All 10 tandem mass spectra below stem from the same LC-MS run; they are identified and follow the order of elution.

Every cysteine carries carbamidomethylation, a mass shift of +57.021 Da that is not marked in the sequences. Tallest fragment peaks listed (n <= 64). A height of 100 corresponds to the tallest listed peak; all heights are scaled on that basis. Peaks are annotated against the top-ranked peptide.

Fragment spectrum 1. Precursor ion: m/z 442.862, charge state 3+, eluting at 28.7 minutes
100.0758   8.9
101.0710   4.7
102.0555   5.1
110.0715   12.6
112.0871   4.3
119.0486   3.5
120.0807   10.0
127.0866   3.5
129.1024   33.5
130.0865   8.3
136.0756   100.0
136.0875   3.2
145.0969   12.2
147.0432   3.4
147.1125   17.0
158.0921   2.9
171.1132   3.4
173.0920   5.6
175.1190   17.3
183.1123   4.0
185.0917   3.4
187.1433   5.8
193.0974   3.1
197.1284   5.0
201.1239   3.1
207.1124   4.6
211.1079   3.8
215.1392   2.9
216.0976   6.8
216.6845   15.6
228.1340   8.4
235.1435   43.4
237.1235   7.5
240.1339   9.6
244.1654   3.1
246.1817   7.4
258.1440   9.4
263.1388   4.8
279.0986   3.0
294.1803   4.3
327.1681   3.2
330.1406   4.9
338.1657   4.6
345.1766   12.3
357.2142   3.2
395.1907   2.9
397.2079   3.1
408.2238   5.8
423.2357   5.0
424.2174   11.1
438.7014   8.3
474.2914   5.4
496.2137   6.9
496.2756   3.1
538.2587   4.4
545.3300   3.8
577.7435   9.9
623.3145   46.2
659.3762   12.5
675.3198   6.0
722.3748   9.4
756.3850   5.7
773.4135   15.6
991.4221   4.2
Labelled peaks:
| m/z | ion |
|---|---|
| 136.0756 | Imm-Y |
| 175.1190 | y1 |
| 110.0715 | Imm-H |
| 145.0969 | a2 |
| 120.0807 | Imm-F |
| 577.7435 | y9++ |
| 438.7014 | y7++ |
| 496.2137 | y8++ |
| 675.3198 | y5 |
| 173.0920 | b2 |
| 423.2357 | y3 |
| 338.1657 | y5++ |
| 538.2587 | y4 |
| 112.0871 | Imm-R-NH3 |
| 991.4221 | y8 |
| 395.1907 | y6++ |
| 158.0921 | y1-NH3 |
Proposed sequence: ATYDSNHDTFR
Match probability: 0.99
Other candidates: n/a

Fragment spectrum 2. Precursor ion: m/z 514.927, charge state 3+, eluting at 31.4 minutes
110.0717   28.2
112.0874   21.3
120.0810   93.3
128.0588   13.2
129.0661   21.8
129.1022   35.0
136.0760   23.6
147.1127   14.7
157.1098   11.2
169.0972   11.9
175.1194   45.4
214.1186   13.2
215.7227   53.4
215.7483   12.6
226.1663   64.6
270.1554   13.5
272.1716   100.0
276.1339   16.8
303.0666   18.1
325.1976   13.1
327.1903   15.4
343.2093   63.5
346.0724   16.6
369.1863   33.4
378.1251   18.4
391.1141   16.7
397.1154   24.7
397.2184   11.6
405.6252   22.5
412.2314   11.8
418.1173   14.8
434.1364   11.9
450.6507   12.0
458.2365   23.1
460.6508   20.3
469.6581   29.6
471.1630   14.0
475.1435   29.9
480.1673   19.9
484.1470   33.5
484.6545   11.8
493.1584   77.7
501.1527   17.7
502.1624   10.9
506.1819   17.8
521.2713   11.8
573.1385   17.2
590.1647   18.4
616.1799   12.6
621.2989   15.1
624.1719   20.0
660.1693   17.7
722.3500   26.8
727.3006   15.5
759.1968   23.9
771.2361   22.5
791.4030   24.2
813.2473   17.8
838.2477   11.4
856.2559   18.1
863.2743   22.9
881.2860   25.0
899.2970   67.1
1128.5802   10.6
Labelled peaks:
| m/z | ion |
|---|---|
| 129.1022 | y1-H2O |
| 110.0717 | Imm-H |
| 722.3500 | y13++ |
| 791.4030 | y7 |
| 136.0760 | Imm-Y |
| 621.2989 | y5 |
| 147.1127 | y1 |
| 214.1186 | b2 |
| 521.2713 | y9++ |
| 1128.5802 | y10 |
Proposed sequence: VNNSSHIGLSYSHK
Match probability: 0.90
Other candidates: n/a

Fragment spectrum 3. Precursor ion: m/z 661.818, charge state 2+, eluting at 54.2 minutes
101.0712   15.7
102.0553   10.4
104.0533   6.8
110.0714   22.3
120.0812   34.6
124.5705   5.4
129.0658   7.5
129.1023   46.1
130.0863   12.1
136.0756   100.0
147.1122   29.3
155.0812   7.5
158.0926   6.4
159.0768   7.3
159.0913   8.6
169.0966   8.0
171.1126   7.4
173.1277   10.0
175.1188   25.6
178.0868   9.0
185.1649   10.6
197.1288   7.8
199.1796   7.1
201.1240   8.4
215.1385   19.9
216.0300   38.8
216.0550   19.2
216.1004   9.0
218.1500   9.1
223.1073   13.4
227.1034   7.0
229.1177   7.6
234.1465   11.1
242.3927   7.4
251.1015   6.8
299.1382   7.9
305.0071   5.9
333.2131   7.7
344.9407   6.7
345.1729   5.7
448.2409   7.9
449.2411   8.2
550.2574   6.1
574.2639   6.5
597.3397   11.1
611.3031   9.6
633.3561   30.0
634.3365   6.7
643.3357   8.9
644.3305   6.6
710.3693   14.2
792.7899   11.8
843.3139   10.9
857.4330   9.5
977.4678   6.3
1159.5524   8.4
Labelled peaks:
| m/z | ion |
|---|---|
| 136.0756 | Imm-Y |
| 129.1023 | y1-H2O |
| 120.0812 | Imm-F |
| 147.1122 | y1 |
| 710.3693 | y6 |
| 223.1073 | a2 |
| 130.0863 | y1-NH3 |
| 234.1465 | y2 |
| 611.3031 | y5 |
| 857.4330 | y7 |
| 1159.5524 | y10 |
| 448.2409 | y4 |
| 333.2131 | y3 |
| 251.1015 | b2 |
Proposed sequence: YSNTFVYDVSK
Match probability: 0.99
Other candidates: n/a

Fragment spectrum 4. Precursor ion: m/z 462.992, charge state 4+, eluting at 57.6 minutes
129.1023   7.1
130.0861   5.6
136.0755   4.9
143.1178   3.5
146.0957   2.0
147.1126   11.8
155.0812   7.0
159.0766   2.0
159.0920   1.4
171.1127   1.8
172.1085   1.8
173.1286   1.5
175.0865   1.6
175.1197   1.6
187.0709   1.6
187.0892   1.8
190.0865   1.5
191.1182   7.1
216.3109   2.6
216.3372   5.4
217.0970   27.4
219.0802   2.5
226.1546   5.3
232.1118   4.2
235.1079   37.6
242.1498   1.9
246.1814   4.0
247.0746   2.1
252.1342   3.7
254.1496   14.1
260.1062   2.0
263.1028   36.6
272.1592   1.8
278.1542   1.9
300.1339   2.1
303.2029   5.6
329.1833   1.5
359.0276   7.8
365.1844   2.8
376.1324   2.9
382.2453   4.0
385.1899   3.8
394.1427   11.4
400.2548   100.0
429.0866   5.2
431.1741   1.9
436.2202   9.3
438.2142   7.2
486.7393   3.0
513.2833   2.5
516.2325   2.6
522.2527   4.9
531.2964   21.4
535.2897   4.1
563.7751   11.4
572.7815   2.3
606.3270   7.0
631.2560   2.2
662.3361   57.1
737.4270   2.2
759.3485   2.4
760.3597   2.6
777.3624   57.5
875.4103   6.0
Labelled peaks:
| m/z | ion |
|---|---|
| 147.1126 | y1 |
| 563.7751 | b10-H2O++ |
| 436.2202 | y4 |
| 438.2142 | b7++ |
| 129.1023 | y1-H2O |
| 606.3270 | y6 |
| 875.4103 | b7 |
| 130.0861 | y1-NH3 |
| 522.2527 | b9++ |
| 232.1118 | a2 |
| 535.2897 | y5 |
| 486.7393 | b8++ |
| 365.1844 | y3 |
| 572.7815 | b10++ |
| 260.1062 | b2 |
| 278.1542 | y2 |
Proposed sequence: CVIHIHDPATVAVASMK
Match probability: 0.90
Other candidates: n/a

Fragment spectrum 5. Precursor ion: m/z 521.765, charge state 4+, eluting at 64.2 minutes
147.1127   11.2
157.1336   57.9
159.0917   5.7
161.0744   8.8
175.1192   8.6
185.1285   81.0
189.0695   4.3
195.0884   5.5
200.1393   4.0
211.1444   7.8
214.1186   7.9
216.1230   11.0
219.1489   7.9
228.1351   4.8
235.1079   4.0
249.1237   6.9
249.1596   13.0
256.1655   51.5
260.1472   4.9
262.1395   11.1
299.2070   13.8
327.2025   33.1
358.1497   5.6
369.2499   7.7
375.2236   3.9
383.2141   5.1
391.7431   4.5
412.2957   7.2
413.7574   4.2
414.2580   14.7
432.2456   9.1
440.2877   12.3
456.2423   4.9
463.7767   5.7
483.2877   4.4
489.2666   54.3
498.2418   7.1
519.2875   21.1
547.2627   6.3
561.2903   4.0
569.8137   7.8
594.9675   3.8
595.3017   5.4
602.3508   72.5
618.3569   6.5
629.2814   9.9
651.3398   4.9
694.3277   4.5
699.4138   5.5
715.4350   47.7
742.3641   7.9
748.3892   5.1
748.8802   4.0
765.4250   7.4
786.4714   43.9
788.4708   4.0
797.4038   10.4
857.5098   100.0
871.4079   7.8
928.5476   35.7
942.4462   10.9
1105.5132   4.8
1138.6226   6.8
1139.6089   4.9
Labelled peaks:
| m/z | ion |
|---|---|
| 147.1127 | y1 |
| 161.0744 | a2 |
| 569.8137 | y10++ |
| 1138.6226 | y10 |
| 159.0917 | Imm-W |
| 463.7767 | y8++ |
| 595.3017 | y15+++ M+1 |
| 748.3892 | y13++ |
| 651.3398 | y11++ |
| 189.0695 | b2 |
| 561.2903 | y14+++ |
| 594.9675 | y15+++ |
Proposed sequence: GMLTWGHYPDLGRPEVQK
Match probability: 0.90
Other candidates: n/a
Probable second peptide in the scan: LAAAILGGIDK/2 at m/z 521.32, with b2 185.1285, b3 256.1655, y2 262.1395, b4 327.2025, y3 375.2236, y4 432.2456, b5 440.2877, y5 489.2666, y6 602.3508, y7 715.4350, y8 786.4714, y9 857.5098, y10 928.5476

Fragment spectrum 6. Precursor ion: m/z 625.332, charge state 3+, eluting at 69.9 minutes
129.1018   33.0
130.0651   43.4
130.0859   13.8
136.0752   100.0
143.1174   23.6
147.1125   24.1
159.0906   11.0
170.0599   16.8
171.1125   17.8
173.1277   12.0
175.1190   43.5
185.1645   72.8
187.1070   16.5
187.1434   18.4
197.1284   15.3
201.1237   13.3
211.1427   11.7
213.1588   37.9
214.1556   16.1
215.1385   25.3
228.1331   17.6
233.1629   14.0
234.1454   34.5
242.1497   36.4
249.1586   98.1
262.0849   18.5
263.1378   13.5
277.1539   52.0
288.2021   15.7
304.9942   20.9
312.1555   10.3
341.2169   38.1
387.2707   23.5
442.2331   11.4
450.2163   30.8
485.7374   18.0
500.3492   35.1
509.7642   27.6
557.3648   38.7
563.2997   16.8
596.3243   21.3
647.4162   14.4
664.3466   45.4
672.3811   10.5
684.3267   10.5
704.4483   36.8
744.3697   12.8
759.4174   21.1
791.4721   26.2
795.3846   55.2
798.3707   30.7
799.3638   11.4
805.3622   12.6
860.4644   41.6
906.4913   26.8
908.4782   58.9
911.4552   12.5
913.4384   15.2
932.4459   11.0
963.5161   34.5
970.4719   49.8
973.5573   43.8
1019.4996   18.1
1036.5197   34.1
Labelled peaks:
| m/z | ion |
|---|---|
| 175.1190 | y1 |
| 704.4483 | y6 |
| 500.3492 | y4 |
| 963.5161 | y9 |
| 798.3707 | b8 |
| 906.4913 | y8 |
| 791.4721 | y7 |
| 387.2707 | y3 |
| 288.2021 | y2 |
| 647.4162 | y5 |
| 744.3697 | b15++ |
| 911.4552 | b9 |
| 684.3267 | b7 |
Proposed sequence: SSTLHSANLGDSGFLVIR
Match probability: 0.99
Other candidates: n/a
Probable second peptide in the scan: VLQLMTLTDSK/2 at m/z 624.85, with y1 147.1125, b2 213.1588, y2 234.1454, b3 341.2169, y4 450.2163, y5 563.2997, y6 664.3466, y7 795.3846, y8 908.4782

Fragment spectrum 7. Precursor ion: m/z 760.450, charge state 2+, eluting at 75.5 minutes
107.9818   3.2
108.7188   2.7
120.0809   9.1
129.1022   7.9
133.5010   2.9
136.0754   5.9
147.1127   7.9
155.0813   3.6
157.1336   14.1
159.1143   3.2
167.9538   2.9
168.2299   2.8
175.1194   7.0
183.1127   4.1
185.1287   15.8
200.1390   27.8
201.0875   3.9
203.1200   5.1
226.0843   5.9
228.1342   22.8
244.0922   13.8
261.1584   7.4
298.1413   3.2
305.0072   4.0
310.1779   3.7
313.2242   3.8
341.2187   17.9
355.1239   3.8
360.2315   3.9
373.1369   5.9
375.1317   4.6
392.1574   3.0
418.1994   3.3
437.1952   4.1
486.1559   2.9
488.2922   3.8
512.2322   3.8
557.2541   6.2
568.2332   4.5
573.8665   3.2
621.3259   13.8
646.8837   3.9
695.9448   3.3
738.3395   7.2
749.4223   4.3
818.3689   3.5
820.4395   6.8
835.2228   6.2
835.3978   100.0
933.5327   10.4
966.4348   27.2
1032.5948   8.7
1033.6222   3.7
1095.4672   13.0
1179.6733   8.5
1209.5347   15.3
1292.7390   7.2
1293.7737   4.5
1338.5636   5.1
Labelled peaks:
| m/z | ion |
|---|---|
| 200.1390 | a2 |
| 228.1342 | b2 |
| 341.2187 | b3 |
| 621.3259 | y5 |
| 933.5327 | y8 |
| 120.0809 | Imm-F |
| 1032.5948 | y9 |
| 1179.6733 | y10 |
| 129.1022 | y1-H2O |
| 147.1127 | y1 |
| 1292.7390 | y11 |
| 136.0754 | Imm-Y |
| 749.4223 | y6 |
| 646.8837 | y11++ |
| 488.2922 | b4 |
| 313.2242 | a3 |
| 310.1779 | y2 |
Proposed sequence: NILFVIAKPDVYK
Match probability: 0.99
Other candidates: n/a

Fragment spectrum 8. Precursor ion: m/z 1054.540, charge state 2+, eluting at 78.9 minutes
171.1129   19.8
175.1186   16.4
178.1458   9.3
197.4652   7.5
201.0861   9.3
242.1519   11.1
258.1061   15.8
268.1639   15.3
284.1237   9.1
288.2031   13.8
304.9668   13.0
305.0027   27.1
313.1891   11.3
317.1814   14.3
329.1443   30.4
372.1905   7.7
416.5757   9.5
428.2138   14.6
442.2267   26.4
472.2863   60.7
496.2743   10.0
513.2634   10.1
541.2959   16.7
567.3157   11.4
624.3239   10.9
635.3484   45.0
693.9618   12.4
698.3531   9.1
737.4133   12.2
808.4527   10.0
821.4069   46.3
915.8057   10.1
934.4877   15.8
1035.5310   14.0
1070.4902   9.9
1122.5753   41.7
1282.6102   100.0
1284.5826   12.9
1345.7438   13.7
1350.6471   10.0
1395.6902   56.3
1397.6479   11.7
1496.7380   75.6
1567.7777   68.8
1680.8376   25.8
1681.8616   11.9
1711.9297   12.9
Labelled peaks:
| m/z | ion |
|---|---|
| 1282.6102 | y11 |
| 1496.7380 | y13 |
| 1567.7777 | y14 |
| 472.2863 | y4 |
| 1395.6902 | y12 |
| 821.4069 | y7 |
| 635.3484 | y5 |
| 1122.5753 | y10 |
| 329.1443 | int(AEQ) |
| 442.2267 | int(AEQL) |
| 1680.8376 | y15 |
| 171.1129 | b2 |
| 541.2959 | b5 |
| 175.1186 | y1 |
| 934.4877 | y8 |
| 258.1061 | int(EQ) |
| 428.2138 | b4 |
| 1035.5310 | y9 |
| 288.2031 | y2 |
| 808.4527 | b8-H2O |
| 201.0861 | int(AE) |
| 698.3531 | y12++ |
Proposed sequence: VAEQLATLCSTLGEYPSIR
Match probability: 0.99
Other candidates: n/a

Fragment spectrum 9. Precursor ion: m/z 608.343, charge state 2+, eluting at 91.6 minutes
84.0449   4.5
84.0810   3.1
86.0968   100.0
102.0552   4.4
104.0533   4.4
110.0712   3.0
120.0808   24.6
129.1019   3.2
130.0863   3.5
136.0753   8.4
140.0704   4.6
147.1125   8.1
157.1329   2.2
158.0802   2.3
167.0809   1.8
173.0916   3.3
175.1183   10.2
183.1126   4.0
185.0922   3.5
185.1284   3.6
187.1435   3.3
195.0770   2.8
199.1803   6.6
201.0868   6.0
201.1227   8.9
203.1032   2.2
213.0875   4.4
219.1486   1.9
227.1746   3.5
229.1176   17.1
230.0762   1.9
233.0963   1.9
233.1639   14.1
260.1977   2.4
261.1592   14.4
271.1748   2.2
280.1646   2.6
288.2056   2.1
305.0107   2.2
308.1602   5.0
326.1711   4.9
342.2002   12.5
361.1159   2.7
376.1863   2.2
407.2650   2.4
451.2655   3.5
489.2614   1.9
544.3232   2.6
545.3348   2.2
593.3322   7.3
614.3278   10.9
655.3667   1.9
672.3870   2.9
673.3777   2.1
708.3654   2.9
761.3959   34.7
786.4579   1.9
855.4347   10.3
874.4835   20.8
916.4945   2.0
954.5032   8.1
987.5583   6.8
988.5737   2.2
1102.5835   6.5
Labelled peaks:
| m/z | ion |
|---|---|
| 86.0968 | Imm-L/I |
| 761.3959 | y5 |
| 120.0808 | Imm-F |
| 874.4835 | y6 |
| 229.1176 | b2 |
| 261.1592 | int(IF) |
| 233.1639 | int(IF-CO) |
| 342.2002 | b3 |
| 614.3278 | y4 |
| 175.1183 | y1 |
| 201.1227 | a2 |
| 136.0753 | Imm-Y |
| 987.5583 | y7 |
| 199.1803 | int(II-CO) |
| 1102.5835 | y8 |
| 451.2655 | y3 |
| 227.1746 | int(II) |
| 271.1748 | y2-NH3 |
| 288.2056 | y2 |
Proposed sequence: LDIIFYYLR
Match probability: 0.99
Other candidates: n/a

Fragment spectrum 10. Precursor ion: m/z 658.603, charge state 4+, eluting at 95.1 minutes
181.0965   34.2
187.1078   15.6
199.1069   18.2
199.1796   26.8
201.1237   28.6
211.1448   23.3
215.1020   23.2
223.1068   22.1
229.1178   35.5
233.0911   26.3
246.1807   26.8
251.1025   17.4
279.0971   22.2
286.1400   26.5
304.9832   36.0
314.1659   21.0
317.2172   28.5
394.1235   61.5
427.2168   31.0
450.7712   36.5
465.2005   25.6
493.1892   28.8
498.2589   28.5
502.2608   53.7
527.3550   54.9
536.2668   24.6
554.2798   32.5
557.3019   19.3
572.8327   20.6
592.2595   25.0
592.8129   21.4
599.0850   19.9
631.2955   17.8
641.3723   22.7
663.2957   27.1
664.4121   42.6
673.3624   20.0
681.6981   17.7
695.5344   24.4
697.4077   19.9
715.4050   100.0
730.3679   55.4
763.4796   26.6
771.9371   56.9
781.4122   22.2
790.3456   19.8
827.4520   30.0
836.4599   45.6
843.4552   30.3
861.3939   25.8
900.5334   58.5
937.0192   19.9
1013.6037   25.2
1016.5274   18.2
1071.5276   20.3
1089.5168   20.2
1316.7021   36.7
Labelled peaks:
| m/z | ion |
|---|---|
| 715.4050 | y13++ |
| 394.1235 | b3 |
| 900.5334 | y8 |
| 771.9371 | y14++ |
| 527.3550 | y5 |
| 836.4599 | y15++ |
| 664.4121 | y6 |
| 1316.7021 | y12 |
| 450.7712 | y8++ |
| 229.1178 | int(VE) |
| 181.0965 | int(PT-H2O) |
| 427.2168 | int(PTVE) |
| 827.4520 | y15-H2O++ |
| 493.1892 | b4 |
| 201.1237 | int(TV) |
| 317.2172 | y3 |
| 663.2957 | b6 |
| 246.1807 | y2 |
| 763.4796 | y7 |
| 286.1400 | int(IGD) |
| 861.3939 | b8 |
| 592.2595 | b5 |
| 211.1448 | int(PL) |
| 215.1020 | int(DV) |
| 279.0971 | b2 |
| 572.8327 | y10++ |
| 1089.5168 | b10 |
| 199.1069 | int(PT) |
| 251.1025 | a2 |
| 187.1078 | int(DV-CO) |
Proposed sequence: YDDVVAPTVELIGDMIHVHPLAVK
Match probability: 0.99
Other candidates: n/a

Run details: Proteolysis was carried out with trypsin. Setup: Q Exactive HF-X, HCD.